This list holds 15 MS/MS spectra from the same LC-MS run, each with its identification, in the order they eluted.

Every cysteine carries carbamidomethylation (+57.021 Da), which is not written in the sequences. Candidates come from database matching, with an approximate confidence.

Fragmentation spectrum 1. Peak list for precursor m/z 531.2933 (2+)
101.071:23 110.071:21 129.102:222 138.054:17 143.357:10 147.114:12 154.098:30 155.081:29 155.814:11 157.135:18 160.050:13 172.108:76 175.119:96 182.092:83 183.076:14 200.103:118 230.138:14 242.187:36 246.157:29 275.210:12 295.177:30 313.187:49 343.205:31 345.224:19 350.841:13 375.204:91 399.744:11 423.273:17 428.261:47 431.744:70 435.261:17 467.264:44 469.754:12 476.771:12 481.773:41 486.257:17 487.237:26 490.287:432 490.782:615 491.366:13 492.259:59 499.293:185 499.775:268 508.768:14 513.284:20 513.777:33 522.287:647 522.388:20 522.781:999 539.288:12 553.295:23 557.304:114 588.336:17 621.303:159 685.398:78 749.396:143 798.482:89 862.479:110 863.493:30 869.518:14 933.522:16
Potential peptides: {"QALKEM[+15.9949]VAR": "99%"}
Precursor error: +2.0 ppm; Observed mass: 1060.572 Da; Residues the ladder does not order: none
Ion assignments: {"y1": 175.119, "y2": 246.157, "y3": 345.224, "y4": 492.259, "y5": 621.303, "y6": 749.396, "y6^2": 375.204, "y7": 862.479, "y7^2": 431.744, "y8": 933.522, "y8^2": 467.264, "b2": 200.103, "b3": 313.187, "y4-CH4SO": 428.261, "y5-CH4SO": 557.304, "y6-CH4SO": 685.398, "y6-CH4SO^2": 343.205, "y7-CH4SO": 798.482, "y7-CH4SO^2": 399.744, "y8-CH4SO": 869.518, "y8-CH4SO^2": 435.261, "b2-H2O": 182.092, "b2-NH3": 183.076, "b3-H2O": 295.177, "b4-H2O": 423.273, "b5-NH3": 553.295, "a1": 101.071, "a2": 172.108, "prec-CH4SO^2": 499.293, "prec-H2O^2": 522.287, "prec-NH3^2": 522.781, "LK internal": 242.187}

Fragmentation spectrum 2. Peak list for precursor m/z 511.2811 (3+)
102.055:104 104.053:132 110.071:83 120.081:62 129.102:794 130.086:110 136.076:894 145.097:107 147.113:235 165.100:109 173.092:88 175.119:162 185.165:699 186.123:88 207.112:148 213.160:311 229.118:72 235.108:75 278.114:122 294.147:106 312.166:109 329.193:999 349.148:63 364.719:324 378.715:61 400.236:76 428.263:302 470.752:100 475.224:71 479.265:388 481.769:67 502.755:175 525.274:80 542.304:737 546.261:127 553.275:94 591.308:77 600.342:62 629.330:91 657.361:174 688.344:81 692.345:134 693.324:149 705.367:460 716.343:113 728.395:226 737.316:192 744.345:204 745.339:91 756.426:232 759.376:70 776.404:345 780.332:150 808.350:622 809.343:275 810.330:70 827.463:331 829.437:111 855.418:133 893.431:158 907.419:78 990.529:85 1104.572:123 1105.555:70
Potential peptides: {"KKVDEGVAYNVPGR": "99%"}
Precursor error: +3.9 ppm; Observed mass: 1530.821 Da; Residues the ladder does not order: V3-E5, P12-G13
Ion assignments: {"y1": 175.119, "y3": 329.193, "y3^2": 165.100, "y4": 428.263, "y5": 542.304, "y6": 705.367, "y7": 776.404, "b2^2": 129.102, "b5": 600.342, "b6": 657.361, "b7": 756.426, "b7^2": 378.715, "b8": 827.463, "b9": 990.529, "b10": 1104.572, "y3-NH3": 312.166, "y5-NH3": 525.274, "y6-NH3": 688.344, "y7-NH3": 759.376, "AY-CO internal": 207.112, "AY internal": 235.108, "YN internal": 278.114, "immonium E": 102.055, "immonium Y": 136.076}

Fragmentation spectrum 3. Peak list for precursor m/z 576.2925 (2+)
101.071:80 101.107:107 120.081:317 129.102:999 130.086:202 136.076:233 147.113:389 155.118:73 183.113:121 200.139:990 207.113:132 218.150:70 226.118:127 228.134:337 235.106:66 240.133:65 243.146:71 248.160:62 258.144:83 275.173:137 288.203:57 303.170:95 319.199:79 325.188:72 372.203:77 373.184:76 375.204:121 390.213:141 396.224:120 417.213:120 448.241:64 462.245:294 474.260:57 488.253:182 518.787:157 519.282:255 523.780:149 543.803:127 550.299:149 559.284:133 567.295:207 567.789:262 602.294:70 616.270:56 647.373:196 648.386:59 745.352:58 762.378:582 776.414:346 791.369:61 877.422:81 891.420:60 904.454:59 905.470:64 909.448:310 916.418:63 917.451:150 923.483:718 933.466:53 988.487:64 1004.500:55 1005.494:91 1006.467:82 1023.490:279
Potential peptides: {"KNFPDFQQK": "90%"}
Precursor error: -5.8 ppm; Observed mass: 1150.570 Da; Residues the ladder does not order: P4-D5, F6-Q7
Ion assignments: {"y1": 147.113, "y2": 275.173, "y4": 550.299, "y6": 762.378, "y7": 909.448, "y8": 1023.490, "b2": 243.146, "b3": 390.213, "b5": 602.294, "b7": 877.422, "y1-H2O": 129.102, "y1-NH3": 130.086, "y2-NH3": 258.144, "y6-NH3": 745.352, "y8-NH3": 1006.467, "b2-NH3": 226.118, "b3-H2O": 372.203, "b3-NH3": 373.184, "a1": 101.107, "prec-H2O^2": 567.295, "PDFQQ internal": 616.270, "immonium Q": 101.071, "immonium F": 120.081}
Another precursor seems to contribute: NLFEKAETAK (2+, m/z 575.81): y2 218.150, b2 228.134, y3 319.199, b3 375.204, y4 448.241, y6 647.373, y7 776.414, y8 923.483, b8 933.466, b9 1004.500

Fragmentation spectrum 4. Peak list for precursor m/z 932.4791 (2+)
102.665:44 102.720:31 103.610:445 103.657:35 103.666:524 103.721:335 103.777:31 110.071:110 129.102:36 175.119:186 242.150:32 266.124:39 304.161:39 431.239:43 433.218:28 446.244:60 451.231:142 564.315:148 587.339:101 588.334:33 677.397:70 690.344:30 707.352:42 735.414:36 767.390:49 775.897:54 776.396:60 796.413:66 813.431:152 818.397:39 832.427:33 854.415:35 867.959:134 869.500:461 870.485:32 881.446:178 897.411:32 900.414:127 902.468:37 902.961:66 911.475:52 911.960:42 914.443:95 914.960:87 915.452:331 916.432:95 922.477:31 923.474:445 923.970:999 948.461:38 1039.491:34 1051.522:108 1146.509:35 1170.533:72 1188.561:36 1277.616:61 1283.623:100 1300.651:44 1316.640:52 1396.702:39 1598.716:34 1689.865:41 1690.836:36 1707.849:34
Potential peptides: {"EALHIIMNEPERQQR": "99%"}
Precursor error: +0.8 ppm; Observed mass: 1862.944 Da; Residues the ladder does not order: M7-N8, P10-E11
Ion assignments: {"y1": 175.119, "y3": 431.239, "y4": 587.339, "y6": 813.431, "y10": 1300.651, "y12^2": 775.897, "y13^2": 832.427, "y14^2": 867.959, "b4": 451.231, "b5": 564.315, "b6": 677.397, "b8": 922.477, "b9": 1051.522, "b11": 1277.616, "y6-NH3": 796.413, "y8-NH3": 1039.491, "y9-NH3": 1170.533, "y10-NH3": 1283.623, "y11-NH3": 1396.702, "y12-NH3^2": 767.390, "b4-H2O": 433.218, "prec-H2O^2": 923.474, "prec-NH3^2": 923.970, "immonium H": 110.071, "y12^2 13C": 776.396}

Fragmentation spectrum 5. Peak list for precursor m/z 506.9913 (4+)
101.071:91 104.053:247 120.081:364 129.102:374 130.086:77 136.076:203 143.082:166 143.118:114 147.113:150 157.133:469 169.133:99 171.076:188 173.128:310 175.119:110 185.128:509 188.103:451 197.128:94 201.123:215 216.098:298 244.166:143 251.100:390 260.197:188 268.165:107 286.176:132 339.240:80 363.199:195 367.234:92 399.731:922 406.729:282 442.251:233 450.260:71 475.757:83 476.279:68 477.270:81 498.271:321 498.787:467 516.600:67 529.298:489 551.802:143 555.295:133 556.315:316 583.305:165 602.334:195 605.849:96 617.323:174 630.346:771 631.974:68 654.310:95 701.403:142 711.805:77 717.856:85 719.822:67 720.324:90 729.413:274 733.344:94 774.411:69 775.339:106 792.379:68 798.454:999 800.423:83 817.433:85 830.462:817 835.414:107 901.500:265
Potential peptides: {"MEREDFDIRDNQLTSR": "90%"}
Precursor error: -1.0 ppm; Observed mass: 2023.936 Da; Residues the ladder does not order: E2-D7, I8-Q12, T14-S15
Ion assignments: {"y1": 175.119, "y3": 363.199, "y4": 476.279, "y9^2": 551.802, "y15^3": 631.974, "b12^2": 775.339, "immonium Q": 101.071, "immonium M": 104.053, "immonium F": 120.081}
Another precursor seems to contribute: LATVTPGDLK (2+, m/z 507.79): y1 147.113, b2 185.128, y2 260.197, b3 286.176, y5 529.298, y6 630.346, y7 729.413, y8 830.462, y9 901.500

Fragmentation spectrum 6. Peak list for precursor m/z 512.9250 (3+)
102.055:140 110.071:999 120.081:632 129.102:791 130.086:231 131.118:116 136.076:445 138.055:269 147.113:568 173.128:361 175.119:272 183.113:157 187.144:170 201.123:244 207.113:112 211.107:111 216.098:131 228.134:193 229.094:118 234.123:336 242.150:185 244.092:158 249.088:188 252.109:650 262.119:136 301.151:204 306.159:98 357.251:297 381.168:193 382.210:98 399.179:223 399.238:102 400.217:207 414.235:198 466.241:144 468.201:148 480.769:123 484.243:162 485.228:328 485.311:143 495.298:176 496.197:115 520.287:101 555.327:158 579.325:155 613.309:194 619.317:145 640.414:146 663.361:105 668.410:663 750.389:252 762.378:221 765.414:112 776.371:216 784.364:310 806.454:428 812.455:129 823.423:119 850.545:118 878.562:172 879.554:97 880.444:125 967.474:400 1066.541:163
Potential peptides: {"LNNEVSDDFKLDK": "99%"}
Precursor error: +4.2 ppm; Observed mass: 1535.753 Da; Residues the ladder does not order: L1-N2, N3-E4, D8-D12
Ion assignments: {"y1": 147.113, "y6": 765.414, "y7": 880.444, "y8": 967.474, "y8^2": 484.243, "y9": 1066.541, "b2": 228.134, "y1-H2O": 129.102, "y1-NH3": 130.086, "y4-H2O": 485.311, "b2-NH3": 211.107, "immonium E": 102.055, "immonium F": 120.081}

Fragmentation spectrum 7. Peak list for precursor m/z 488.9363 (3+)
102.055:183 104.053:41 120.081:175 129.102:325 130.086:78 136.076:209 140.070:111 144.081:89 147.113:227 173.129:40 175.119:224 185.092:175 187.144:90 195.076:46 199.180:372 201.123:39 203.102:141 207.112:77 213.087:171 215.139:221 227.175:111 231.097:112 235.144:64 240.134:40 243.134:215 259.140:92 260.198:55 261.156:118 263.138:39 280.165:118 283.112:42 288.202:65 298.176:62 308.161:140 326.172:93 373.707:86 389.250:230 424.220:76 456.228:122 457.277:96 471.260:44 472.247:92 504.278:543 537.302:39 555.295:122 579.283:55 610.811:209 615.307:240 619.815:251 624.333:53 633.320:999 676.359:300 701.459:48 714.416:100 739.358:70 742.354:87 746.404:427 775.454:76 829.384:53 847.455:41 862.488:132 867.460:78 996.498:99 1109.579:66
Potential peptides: {"ILELEKDSIYNK": "99%"}
Precursor error: -0.1 ppm; Observed mass: 1463.787 Da; Residues the ladder does not order: none
Ion assignments: {"y1": 147.113, "y2": 261.156, "y3": 424.220, "y4": 537.302, "y5": 624.333, "y6": 739.358, "y7": 867.460, "y8": 996.498, "y9": 1109.579, "y9^2": 555.295, "y10^2": 619.815, "y11^2": 676.359, "b2": 227.175, "y1-H2O": 129.102, "y1-NH3": 130.086, "y10-H2O^2": 610.811, "a2": 199.180, "immonium E": 102.055, "immonium Y": 136.076}

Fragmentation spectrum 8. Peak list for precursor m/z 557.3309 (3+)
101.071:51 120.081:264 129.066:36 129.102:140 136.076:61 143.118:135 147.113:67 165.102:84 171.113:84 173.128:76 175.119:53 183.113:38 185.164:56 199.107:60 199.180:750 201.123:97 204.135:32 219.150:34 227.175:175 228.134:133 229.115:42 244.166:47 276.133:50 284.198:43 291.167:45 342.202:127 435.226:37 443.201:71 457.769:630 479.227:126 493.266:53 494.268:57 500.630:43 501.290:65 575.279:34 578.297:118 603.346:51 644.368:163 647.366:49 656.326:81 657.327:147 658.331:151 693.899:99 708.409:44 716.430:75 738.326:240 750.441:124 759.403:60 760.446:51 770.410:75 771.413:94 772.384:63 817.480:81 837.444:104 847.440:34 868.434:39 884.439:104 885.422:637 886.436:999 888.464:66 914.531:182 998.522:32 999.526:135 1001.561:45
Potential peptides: {"GILVGKDVQLCALKR": "90%"}
Precursor error: -0.0 ppm; Observed mass: 1668.971 Da; Residues the ladder does not order: G1-I2, G5-Q9, C11-K14
Ion assignments: {"y1": 175.119, "y5": 647.366, "y6": 760.446, "y11^2": 644.368, "y12^2": 693.899, "y13^2": 750.441, "y13^3": 500.630, "b2": 171.113, "b3": 284.198, "a2": 143.118, "immonium Q": 101.071}
Another precursor seems to contribute: ISPTLNVSVGK (2+, m/z 557.83): y1 147.113, b2 201.123, y2 204.135, y6 603.346, y7 716.430, y8 817.480, y9 914.531, y10 1001.561

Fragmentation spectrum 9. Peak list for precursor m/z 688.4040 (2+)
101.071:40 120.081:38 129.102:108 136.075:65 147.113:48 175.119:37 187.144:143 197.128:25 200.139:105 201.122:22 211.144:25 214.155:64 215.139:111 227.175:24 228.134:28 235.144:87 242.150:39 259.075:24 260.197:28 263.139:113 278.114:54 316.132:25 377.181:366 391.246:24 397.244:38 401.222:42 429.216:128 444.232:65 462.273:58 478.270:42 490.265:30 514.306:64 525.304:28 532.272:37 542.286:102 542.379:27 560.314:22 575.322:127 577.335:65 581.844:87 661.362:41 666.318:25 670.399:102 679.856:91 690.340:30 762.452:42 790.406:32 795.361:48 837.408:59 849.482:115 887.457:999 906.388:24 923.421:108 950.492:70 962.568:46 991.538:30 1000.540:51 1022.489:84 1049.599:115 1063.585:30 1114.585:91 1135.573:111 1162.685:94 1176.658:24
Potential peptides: {"AKLIIFSAPSGSGK": "90%"}
Precursor error: +4.6 ppm; Observed mass: 1374.793 Da; Residues the ladder does not order: A1-K2, S7-A8, P9-G13
Ion assignments: {"y1": 147.113, "y6": 532.272, "y8": 690.340, "y9": 837.408, "y10": 950.492, "y11": 1063.585, "y12": 1176.658, "b2": 200.139, "y1-H2O": 129.102, "immonium F": 120.081}
Another precursor seems to contribute: VYNIPESATAVGR (2+, m/z 688.86): y1 175.119, b2 263.139, b3 377.181, b4 490.265, y7 661.362, y8 790.406, y9 887.457, y10 1000.540, y11 1114.585

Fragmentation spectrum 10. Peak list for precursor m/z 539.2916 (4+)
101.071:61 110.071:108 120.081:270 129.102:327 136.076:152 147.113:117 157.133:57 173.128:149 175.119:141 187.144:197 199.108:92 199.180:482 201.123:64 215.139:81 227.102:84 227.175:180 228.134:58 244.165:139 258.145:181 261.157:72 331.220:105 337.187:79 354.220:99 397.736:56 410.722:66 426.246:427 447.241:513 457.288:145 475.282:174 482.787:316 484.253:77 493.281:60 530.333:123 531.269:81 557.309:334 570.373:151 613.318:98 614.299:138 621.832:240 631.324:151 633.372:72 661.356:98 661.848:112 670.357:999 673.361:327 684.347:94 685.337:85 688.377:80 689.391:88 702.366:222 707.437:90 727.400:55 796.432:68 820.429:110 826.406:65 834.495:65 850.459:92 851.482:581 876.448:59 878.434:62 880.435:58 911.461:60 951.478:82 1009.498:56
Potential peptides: {"QQLNFALPEGASIKPNDRR": "99%"}
Precursor error: +1.5 ppm; Observed mass: 2153.137 Da; Residues the ladder does not order: Q1-N4, A6-L7, G10-A11, S12-D17
Ion assignments: {"y1": 175.119, "y2": 331.220, "y8^2": 493.281, "y10^2": 557.309, "y11^2": 621.832, "y12^2": 670.357, "y12^3": 447.241, "b4": 484.253, "b5": 631.324, "y12-H2O^2": 661.356, "y12-NH3^2": 661.848, "b5-NH3": 614.299, "b6-H2O": 684.347, "b6-NH3": 685.337, "a1": 101.071, "immonium F": 120.081}

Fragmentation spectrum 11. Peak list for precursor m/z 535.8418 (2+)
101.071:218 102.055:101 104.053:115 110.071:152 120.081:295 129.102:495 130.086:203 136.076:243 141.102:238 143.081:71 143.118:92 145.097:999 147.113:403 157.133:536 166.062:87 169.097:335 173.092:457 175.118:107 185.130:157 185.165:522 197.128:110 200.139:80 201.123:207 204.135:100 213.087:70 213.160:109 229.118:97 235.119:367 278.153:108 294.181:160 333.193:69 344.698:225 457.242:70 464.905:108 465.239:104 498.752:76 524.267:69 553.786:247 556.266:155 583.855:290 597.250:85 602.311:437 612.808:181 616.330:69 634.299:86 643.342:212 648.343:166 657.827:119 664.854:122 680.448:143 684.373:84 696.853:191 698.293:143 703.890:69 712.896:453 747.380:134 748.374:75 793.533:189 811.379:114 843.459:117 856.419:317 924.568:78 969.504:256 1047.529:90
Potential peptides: {"TVRIPIIMK": "90%"}
Precursor error: +0.8 ppm; Observed mass: 1069.669 Da; Residues the ladder does not order: T1-V2, R3-I6
Ion assignments: {"y1": 147.113, "y2": 278.153, "b2": 201.123, "b6": 680.448, "b7": 793.533, "b8": 924.568, "y1-H2O": 129.102, "y1-NH3": 130.086, "immonium M": 104.053}
Another precursor seems to contribute: TAVEPHIGDVQYFK (3+, m/z 535.27): b2 173.092, y2 294.181, y3 457.242, y5 684.373, y7 856.419, y8 969.504

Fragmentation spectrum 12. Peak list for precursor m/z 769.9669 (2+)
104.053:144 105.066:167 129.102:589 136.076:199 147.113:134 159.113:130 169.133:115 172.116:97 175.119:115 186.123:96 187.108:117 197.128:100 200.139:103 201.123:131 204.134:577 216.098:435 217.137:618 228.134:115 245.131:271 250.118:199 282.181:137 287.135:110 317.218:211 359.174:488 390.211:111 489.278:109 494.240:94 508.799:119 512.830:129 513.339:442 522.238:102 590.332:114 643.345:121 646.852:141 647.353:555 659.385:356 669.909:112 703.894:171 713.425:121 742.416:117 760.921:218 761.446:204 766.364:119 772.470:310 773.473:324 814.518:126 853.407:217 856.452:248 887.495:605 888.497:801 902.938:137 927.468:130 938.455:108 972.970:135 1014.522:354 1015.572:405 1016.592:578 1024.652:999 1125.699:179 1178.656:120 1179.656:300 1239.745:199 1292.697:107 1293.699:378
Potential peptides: {"ISVNTPIAQGLLGKK": "95%"}
Precursor error: +0.0 ppm; Observed mass: 1537.919 Da; Residues the ladder does not order: P6-I7, A8-K14
Ion assignments: {"y1": 147.113, "y8": 814.518, "y10": 1024.652, "y10^2": 512.830, "y11": 1125.699, "y12": 1239.745, "y13^2": 669.909, "y14^2": 713.425, "b2": 201.123, "y1-H2O": 129.102, "b3-H2O": 282.181}
Another precursor seems to contribute: MINYKDLGLVNTR (2+, m/z 768.91): y1 175.119, b2 245.131, b3 359.174, y3 390.211, y4 489.278, b4 522.238, y6 659.385, y7 772.470, y8 887.495, y10 1178.656, y11 1292.697

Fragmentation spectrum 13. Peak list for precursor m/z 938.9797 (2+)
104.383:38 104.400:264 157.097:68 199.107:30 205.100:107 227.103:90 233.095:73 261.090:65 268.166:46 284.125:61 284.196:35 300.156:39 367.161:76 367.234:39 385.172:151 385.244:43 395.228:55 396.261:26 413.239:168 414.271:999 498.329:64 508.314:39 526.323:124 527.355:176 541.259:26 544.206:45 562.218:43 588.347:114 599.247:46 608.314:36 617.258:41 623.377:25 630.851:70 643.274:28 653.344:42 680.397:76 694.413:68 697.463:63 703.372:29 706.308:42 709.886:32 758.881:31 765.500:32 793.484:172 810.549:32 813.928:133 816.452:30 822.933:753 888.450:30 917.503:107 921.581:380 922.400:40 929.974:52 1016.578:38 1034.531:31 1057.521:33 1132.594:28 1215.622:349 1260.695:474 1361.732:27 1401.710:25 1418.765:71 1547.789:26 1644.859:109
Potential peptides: {"TMPEGTPFVTLDGVERK": "99%"}
Precursor error: +2.6 ppm; Observed mass: 1875.945 Da; Residues the ladder does not order: P3-E4, P7-F8, G13-K17
Ion assignments: {"y5": 588.347, "y6": 703.372, "y7": 816.452, "y8": 917.503, "y9": 1016.578, "y11": 1260.695, "y11^2": 630.851, "y12": 1361.732, "y13": 1418.765, "y13^2": 709.886, "y15": 1644.859, "y15^2": 822.933, "y16^2": 888.450, "b2": 233.095, "b6": 617.258, "y15-H2O^2": 813.928, "b6-H2O": 599.247, "a2": 205.100, "prec-H2O^2": 929.974, "PEG internal": 284.125, "PEGT internal": 385.172}

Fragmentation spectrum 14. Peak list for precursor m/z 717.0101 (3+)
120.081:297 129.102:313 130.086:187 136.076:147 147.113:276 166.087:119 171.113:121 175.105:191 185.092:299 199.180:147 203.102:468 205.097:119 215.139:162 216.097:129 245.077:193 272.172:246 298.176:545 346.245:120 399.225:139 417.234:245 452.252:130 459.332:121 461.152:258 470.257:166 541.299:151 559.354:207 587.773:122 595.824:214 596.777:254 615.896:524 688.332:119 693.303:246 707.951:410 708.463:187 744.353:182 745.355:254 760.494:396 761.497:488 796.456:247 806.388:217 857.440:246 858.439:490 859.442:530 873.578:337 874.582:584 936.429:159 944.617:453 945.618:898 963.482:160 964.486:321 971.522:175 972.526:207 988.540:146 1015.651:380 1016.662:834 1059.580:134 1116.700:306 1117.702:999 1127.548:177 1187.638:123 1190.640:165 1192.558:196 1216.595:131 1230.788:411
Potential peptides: {"LLNTMDPTAPGTMISNDTEK": "90%"}
Precursor error: +0.3 ppm; Observed mass: 2148.008 Da; Residues the ladder does not order: L1-D6, P7-A9, P10-M13, S15-E19
Ion assignments: {"y1": 147.113, "y6": 693.303, "y7": 806.388, "y11": 1192.558, "y11^2": 596.777, "b6": 688.332, "y1-H2O": 129.102, "y1-NH3": 130.086, "y11-H2O^2": 587.773, "a2": 199.180}
Another precursor seems to contribute: TTLTAAITTVLAKK (2+, m/z 716.44): b2 203.102, y3 346.245, b4 417.234, y7 760.494, y8 873.578, y9 944.617, y10 1015.651, y11 1116.700

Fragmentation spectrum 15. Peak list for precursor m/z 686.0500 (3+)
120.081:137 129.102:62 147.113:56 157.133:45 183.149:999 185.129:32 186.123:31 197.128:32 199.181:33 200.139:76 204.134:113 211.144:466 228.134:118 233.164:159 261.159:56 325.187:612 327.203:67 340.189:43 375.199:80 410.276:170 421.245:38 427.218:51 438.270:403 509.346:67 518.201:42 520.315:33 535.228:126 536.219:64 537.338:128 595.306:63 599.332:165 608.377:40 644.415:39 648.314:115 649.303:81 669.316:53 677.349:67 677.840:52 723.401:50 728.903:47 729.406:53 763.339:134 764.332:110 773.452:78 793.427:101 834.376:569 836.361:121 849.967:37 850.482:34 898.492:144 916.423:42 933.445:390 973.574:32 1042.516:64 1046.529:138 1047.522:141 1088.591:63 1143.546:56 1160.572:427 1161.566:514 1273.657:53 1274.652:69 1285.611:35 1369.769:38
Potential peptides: {"IFPIESPAIDSIEVNKVGK": "90%"}
Precursor error: +1.4 ppm; Observed mass: 2055.128 Da; Residues the ladder does not order: I1-F2, P7-I9, S11-I12, V14-V17
Ion assignments: {"y1": 147.113, "y2": 204.134, "y6": 644.415, "y7": 773.452, "y9": 973.574, "y10": 1088.591, "y13": 1369.769, "y14^2": 728.903, "y15^2": 793.427, "y16^2": 849.967, "y17^2": 898.492, "y17^3": 599.332, "b2": 261.159, "y1-H2O": 129.102, "y2-H2O": 186.123, "a2": 233.164, "immonium F": 120.081, "y14^2 13C": 729.406}

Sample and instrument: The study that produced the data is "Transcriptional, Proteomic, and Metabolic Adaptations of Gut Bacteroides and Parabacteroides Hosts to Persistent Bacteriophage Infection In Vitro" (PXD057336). The proteins had been digested by trypsin. Acquisition: HCD on Orbitrap Exploris 480.